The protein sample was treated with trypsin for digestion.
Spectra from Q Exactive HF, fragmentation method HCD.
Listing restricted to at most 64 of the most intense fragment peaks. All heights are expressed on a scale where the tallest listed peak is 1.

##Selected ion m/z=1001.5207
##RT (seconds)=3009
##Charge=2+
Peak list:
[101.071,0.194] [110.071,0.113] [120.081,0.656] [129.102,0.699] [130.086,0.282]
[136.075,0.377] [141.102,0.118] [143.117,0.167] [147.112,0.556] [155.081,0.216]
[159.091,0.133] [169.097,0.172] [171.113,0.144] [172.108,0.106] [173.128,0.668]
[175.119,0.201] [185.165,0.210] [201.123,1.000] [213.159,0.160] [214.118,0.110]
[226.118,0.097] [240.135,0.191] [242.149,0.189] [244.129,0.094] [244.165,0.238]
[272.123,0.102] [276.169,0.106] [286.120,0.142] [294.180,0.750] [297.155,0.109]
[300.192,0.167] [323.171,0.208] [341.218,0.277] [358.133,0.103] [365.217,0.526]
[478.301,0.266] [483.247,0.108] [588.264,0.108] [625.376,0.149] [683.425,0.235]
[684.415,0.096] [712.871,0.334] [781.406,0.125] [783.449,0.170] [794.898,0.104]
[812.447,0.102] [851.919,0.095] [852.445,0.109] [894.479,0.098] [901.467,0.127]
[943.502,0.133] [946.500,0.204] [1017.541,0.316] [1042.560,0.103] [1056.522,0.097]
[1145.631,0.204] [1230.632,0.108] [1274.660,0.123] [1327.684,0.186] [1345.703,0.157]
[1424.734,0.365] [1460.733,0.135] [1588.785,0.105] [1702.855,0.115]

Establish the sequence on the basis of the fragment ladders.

The precursor, m/z 1001.5207 with charge state 2+, has neutral mass 2001.027 Da.

With water plus a proton (19.018) as the starting point, the y ladder from the C-terminus reads:
y1 147.112: +128.094 = K
y2 294.180: +147.068 = F
y3 365.217: +71.037 = A
y4 478.301: +113.084 = L/I
y5 625.376: +147.075 = F
y7 783.449: +158.073 = possibly A + S, or G + T (order not shown)
y8 946.500: +163.051 = Y
y9 1017.541: +71.041 = A
y10 1145.631: +128.090 = K
y11 1274.660: +129.029 = E
y12 1345.703: +71.043 = A
y13 1460.733: +115.030 = D
y ion 1588.785: +128.052 = possibly Q, or A + G (order not shown)
Remainder from the last y ion to MH+: 413.25 = an open gap

b series from the N-terminal end, starting value H+ (1.007):
b2 201.123: +200.116 = possibly L/I + S, or T + V (order not shown)
b3 300.192: +99.069 = V
b ion 1056.522: +756.330 = an open gap

Between the cleavages of b 300.192 and y 1588.785, by the precursor mass: 114.06 = N

Putting the steps together: <200.116>VN<128.052>DAEKAY<158.073>FLAFK. This is not a full sequence. Each L may be isoleucine.

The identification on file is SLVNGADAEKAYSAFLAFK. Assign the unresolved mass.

SL weighs 200.116, for the gap of 200.116.
GA weighs 128.059, for the gap of 128.052.
SA weighs 158.069, for the gap of 158.073.
Total: 2001.021 Da calculated, 2001.027 Da from the precursor.

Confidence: 99%
Peak assignments:
imm. F 120.08
y(1)-H2O 129.10
y(1)-NH3 130.09
imm. Y 136.08
y(1) 147.11
a(2) 173.13
int. LV-CO 185.17
b(2) 201.12
int. LV 213.16
int. VN 214.12
y(2)-H2O 276.17
y(2) 294.18
b(3) 300.19
int. NGAD 358.13
y(3) 365.22
y(4) 478.30
y(5) 625.38
y(7) 783.45
y(15)²⁺ 794.90
y(16)²⁺ 851.92
y(17)²⁺ 901.47
y(8) 946.50
y(9) 1017.54
b(11) 1056.52
y(10) 1145.63
y(11) 1274.66
y(12)-H2O 1327.68
y(12) 1345.70
y(13) 1460.73
y(15) 1588.79
y(16) 1702.86